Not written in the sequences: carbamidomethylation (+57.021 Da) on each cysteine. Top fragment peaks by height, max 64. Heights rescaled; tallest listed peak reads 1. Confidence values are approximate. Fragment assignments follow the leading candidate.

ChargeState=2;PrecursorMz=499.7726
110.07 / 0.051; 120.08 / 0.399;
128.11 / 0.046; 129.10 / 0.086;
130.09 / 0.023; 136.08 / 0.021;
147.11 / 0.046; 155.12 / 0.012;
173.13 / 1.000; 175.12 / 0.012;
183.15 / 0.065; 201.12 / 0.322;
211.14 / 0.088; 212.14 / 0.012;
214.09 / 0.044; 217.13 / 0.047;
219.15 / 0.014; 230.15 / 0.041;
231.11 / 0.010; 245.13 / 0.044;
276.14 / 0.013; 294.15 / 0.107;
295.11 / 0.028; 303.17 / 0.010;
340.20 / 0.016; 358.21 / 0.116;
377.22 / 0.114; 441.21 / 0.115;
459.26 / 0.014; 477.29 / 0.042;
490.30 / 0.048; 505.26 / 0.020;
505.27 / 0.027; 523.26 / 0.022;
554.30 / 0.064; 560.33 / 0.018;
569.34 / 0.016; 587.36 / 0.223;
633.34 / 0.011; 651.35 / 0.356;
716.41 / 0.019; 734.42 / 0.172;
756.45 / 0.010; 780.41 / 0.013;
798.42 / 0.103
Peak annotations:
mz,ion
147.11,y1 +K
294.15,y2 +M(ox)
441.21,y3 +F
554.30,y4 +L
651.35,y5 +P
798.42,y6 +F
201.12,b2 +TV
129.10,y1-H2O
130.09,y1-NH3
230.15,y2-CH4SO
276.14,y2-H2O
377.22,y3-CH4SO
490.30,y4-CH4SO
587.36,y5-CH4SO
734.42,y6-CH4SO
173.13,a2
183.15,internal PL-CO
211.14,internal PL
217.13,internal FP-CO
245.13,internal FP
295.11,internal FM(ox)
358.21,internal FPL
120.08,imm. F
Candidates: {"TVFPLFM(ox)K": "confident, 99%"}
PTMs: oxidation on M7
Formula: C49H75N9O11S
Monoisotopic mass: 997.5307 Da
Mass error: -0.0 ppm
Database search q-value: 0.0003
Neutral mass: 997.531 Da
Order not fixed by the main ion series: T1-V2

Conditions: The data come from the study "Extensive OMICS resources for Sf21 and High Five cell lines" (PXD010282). The study covers Spodoptera frugiperda and Trichoplusia ni. Experimental condition: strain: Sf21; material: cells; extract: tryptic peptides, high pH reversed-phase prefractionated; method: MaxQuant Andromeda peak list, HCD FTMS. Proteins were digested with trypsin. Processing: isotope clusters collapsed and converted to charge 1; other peaks left as measured.